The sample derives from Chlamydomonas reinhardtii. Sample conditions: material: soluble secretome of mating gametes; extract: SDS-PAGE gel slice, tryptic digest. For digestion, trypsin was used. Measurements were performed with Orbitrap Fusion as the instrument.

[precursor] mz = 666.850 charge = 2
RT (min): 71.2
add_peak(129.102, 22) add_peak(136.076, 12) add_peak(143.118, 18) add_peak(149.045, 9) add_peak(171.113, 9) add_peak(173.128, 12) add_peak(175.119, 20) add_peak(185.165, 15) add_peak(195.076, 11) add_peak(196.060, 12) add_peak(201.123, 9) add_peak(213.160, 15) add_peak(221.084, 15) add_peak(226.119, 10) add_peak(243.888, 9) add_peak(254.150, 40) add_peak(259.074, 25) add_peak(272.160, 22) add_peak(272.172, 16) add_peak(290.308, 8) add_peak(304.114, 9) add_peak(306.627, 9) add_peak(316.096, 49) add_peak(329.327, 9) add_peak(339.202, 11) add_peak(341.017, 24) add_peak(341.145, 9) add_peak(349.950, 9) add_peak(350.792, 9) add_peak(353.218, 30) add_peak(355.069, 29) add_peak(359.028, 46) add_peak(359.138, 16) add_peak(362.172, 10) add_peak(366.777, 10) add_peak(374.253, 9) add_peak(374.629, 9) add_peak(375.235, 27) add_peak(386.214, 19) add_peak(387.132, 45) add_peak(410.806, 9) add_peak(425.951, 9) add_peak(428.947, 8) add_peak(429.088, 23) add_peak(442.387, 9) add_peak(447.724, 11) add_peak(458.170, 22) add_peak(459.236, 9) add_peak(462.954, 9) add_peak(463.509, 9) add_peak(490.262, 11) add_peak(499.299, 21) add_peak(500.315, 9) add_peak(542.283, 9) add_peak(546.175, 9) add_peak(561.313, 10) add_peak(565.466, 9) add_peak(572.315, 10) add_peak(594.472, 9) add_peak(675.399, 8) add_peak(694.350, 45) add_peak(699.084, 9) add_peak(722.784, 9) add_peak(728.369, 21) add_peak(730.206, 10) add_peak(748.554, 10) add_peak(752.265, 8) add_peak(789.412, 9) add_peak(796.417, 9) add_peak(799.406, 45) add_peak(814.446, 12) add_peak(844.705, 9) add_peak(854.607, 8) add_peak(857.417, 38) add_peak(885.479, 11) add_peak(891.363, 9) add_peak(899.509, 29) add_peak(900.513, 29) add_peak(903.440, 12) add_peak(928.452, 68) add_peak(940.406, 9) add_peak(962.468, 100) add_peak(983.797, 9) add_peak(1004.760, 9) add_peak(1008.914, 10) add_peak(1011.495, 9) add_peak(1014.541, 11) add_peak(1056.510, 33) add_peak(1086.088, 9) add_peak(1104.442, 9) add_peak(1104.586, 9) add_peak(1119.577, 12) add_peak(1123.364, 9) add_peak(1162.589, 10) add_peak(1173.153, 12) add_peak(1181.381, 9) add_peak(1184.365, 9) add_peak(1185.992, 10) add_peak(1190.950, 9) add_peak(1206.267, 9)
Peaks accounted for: 136.076 is imm Y, 143.118 is a(2), 171.113 is b(2), 175.119 is y(1), 254.150 is b(3)-H2O, 272.160 is b(3), 272.172 is y(2), 353.218 is b(4)-H2O, 386.214 is y(3), 499.299 is y(4), 728.369 is y(6), 799.406 is y(7), 962.468 is y(8), 1162.589 is y(10)
Matches:
- GLTVYANDLNPR, probability 0.99
Mods: none
Formula: C58H93N17O19
Calculated monoisotopic mass: 1331.6834 Da
Intensity explained: 24%
Backbone bonds with an ion: 9 of 11
Measured neutral mass: 1331.685 Da